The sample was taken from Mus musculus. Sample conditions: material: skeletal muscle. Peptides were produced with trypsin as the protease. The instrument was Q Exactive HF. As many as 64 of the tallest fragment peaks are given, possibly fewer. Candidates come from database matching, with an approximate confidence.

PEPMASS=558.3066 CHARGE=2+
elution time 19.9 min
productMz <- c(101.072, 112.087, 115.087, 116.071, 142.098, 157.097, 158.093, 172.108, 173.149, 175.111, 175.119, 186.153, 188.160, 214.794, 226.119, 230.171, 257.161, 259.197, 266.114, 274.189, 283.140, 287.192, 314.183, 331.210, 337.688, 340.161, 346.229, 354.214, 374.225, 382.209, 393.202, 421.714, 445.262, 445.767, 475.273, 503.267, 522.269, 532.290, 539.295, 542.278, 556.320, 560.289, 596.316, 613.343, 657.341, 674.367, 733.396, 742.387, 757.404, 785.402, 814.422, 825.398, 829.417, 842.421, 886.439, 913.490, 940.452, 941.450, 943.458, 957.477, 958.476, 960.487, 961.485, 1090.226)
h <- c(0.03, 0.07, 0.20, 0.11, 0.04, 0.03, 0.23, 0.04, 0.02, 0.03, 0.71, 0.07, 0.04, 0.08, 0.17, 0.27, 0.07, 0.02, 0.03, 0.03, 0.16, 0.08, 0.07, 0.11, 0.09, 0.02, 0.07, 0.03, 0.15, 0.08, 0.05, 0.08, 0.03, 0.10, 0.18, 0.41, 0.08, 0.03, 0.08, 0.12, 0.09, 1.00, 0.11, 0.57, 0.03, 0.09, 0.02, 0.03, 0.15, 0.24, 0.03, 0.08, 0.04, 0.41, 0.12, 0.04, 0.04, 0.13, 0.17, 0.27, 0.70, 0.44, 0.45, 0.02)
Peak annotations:
y1 +R: 175.119
y2 +V: 274.189
y3 +G: 331.210
y5 +PQ: 556.320
y6 +G: 613.343
y7 +E: 742.387
y8 +S: 829.417
b1 +(tmt)-G: 287.192
b2 +S: 374.225
b3 +E: 503.267
b4 +G: 560.289
b5 +P: 657.341
b6 +Q: 785.402
b7 +G: 842.421
y1-17: 158.093
y2-17: 257.161
y3-17: 314.183
y5-17: 539.295
y6-17: 596.316
b4-18: 542.278
b7-17: 825.398
a1: 259.197
a2: 346.229
a3: 475.273
a6: 757.404
a7: 814.422
internal GV: 157.097
internal PQ: 226.119
internal GPQ: 283.140
internal GPQG: 340.161
internal PQGV: 382.209
imm Q: 101.072
imm R-17: 112.087
cleaved tag: 230.171
Putative peptide: (tmt)-GSEGPQGVR
Estimated probability: 99%
Formula: C43[13C]4H79N14[15N]O16
Calculated monoisotopic mass: 1114.5934 Da
Mass error: +4.7 ppm
Intensity explained: 62%
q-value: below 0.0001
Protein: Collagen alpha-1(I) chain (Col1a1, P11087)
Protein positions: 351-359
Taxon: Mus musculus
Measured neutral mass: 1114.599 Da